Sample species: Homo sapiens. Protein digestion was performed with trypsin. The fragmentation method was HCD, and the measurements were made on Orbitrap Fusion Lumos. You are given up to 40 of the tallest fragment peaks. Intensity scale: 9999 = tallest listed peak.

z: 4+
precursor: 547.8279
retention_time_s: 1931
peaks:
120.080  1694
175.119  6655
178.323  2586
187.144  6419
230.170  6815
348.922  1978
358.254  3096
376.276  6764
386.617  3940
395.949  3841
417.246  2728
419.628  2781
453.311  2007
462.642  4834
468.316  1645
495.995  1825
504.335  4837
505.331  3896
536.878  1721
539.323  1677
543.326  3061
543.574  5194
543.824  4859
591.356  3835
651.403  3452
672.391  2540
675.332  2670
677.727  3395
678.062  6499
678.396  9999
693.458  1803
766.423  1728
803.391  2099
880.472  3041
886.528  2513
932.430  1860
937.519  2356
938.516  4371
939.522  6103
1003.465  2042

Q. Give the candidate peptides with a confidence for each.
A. {"[TMT6plex]-K[TMT6plex]K[TMT6plex]QLAEQEELER": "99%"}

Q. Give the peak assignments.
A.
y1: 175.119
intact tag: 230.170
b3+++: 358.254
b4+++: 395.949
y3: 417.246
b5+++: 419.628
b6+++: 462.642
b7+++: 505.331
b3++: 536.878
precursor-H2O++++: 543.326
precursor-NH3++++: 543.574
precursor-NH3++++ 13C: 543.824
b9+++: 591.356
y5: 675.332
b6++: 693.458
y6: 803.391
b9++: 886.528
y7: 932.430
y8: 1003.465